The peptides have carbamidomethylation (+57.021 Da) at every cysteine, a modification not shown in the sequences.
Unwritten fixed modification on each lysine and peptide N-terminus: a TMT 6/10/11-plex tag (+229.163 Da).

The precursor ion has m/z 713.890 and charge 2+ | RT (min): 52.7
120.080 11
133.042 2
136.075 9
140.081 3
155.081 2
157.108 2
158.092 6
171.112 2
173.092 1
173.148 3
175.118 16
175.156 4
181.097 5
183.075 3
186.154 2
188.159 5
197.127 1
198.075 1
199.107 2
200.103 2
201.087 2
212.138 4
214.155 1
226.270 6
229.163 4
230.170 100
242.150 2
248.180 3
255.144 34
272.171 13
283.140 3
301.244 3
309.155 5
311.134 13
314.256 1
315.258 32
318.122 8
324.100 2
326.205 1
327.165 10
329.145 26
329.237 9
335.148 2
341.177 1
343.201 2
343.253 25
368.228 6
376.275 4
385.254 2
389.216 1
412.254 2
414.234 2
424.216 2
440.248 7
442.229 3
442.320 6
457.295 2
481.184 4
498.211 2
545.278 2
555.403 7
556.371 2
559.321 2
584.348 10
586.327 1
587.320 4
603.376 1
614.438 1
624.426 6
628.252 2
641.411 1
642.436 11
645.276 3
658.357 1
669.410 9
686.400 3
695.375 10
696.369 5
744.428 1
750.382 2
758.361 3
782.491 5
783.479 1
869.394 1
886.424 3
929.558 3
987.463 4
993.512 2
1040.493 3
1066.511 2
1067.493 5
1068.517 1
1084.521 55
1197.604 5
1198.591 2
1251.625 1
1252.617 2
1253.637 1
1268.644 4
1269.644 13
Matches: {"IPTQLFYCR": "99%"}
Molecular formula: C63[13C]4H104N15[15N]O16S
Monoisotopic mass: 1425.7641 Da
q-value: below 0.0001
Taxon: Homo sapiens
Annotated peaks: 230.170 whole tag | 1084.521 y8+ | 315.258 a1+ | 343.253 b1+ | 175.118 y1+ | 120.080 Imm-F | 327.165 internal-PTQ | 669.410 b4+ | 136.075 Imm-Y | 318.122 y2-NH3+ | 440.248 internal-PTQL | 158.092 y1-NH3+ | 1067.493 y8-NH3+ | 309.155 internal-PTQ-H2O | 782.491 b5+ | 587.320 internal-PTQLF | 481.184 y3-NH3+ | 987.463 y7+ | 645.276 y4+ | 758.361 y5+ | 886.424 y6+ | 929.558 b6+ | 133.042 Imm-C(cam) | 498.211 y3+ | 335.148 y2+ | 1066.511 y8-H2O+ | 157.108 y1-H2O+ | 628.252 y4-NH3+ | 750.382 internal-PTQLFY | 389.216 internal-QLF | 869.394 y6-NH3+ | 641.411 a4+

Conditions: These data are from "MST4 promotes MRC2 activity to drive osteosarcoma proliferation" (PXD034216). The sample was sourced from Homo sapiens. Conditions of this sample: strain: SaOS-2; material: osteosarcoma cells; tmt mix: MST4 overexpression and empty vector control, three replicates each. The peptides result from digestion with trypsin. Fragmentation was carried out by HCD, with Orbitrap Fusion as the instrument.